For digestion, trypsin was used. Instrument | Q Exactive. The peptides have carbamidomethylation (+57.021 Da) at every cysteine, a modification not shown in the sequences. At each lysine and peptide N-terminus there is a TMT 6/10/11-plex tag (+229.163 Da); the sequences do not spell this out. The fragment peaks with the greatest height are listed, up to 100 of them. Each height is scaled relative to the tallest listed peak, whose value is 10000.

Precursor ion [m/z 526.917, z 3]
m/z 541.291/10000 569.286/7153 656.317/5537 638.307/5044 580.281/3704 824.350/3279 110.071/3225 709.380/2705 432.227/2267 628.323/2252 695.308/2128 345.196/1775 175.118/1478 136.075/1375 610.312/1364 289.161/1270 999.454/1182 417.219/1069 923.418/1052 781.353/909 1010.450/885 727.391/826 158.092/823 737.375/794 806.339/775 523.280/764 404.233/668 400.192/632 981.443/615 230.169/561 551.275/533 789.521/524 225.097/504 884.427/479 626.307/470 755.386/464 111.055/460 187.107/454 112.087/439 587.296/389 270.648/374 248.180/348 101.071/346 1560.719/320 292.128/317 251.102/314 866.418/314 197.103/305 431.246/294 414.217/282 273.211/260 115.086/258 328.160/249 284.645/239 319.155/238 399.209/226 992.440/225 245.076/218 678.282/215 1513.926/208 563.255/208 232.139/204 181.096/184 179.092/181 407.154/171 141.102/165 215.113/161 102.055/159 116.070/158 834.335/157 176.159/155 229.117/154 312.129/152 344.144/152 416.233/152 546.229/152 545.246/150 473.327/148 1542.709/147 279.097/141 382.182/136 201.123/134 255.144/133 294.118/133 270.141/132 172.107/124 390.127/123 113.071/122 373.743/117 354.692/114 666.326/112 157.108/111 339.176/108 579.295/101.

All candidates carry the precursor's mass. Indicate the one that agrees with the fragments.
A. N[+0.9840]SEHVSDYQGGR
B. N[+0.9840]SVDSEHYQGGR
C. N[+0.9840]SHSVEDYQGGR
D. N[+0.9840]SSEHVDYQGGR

The answer is C. Ion matches (b and y): 11 for A, 8 for B, 16 for C and 10 for D.

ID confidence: 0.99
Ion assignments:
  101.07 imm(Q)
  102.06 imm(E)
  110.07 imm(H)
  112.09 imm(R-17)
  136.08 imm(Y)
  157.11 y_1-18
  158.09 y_1-17
  175.12 y_1
  187.11 int. SV
  197.10 int. SH-28
  201.12 int. VE-28
  215.11 y_2-17
  225.10 int. SH
  229.12 int. VE
  230.17 cleaved tag
  232.14 y_2
  245.08 int. ED
  251.10 int. DY-28
  279.10 int. DY
  289.16 y_3
  292.13 int. YQ
  294.12 int. SHS-18
  312.13 int. SHS
  344.14 int. VED
  345.20 b_1
  399.21 y_4-18
  400.19 y_4-17
  404.23 a_2
  407.15 int. DYQ
  414.22 b_2-18
  417.22 y_4
  432.23 b_2
  541.29 a_3
  551.28 b_3-18
  563.26 y_5-17
  569.29 b_3
  580.28 y_5
  628.32 a_4
  638.31 b_4-18
  656.32 b_4
  678.28 y_6-17
  695.31 y_6
  727.39 a_5
  737.38 b_5-18
  755.39 b_5
  806.34 y_7-18
  824.35 y_7
  866.42 b_6-18
  884.43 b_6
  923.42 y_8
  981.44 b_7-18
  992.44 y_9-18
  999.45 b_7
  1010.45 y_9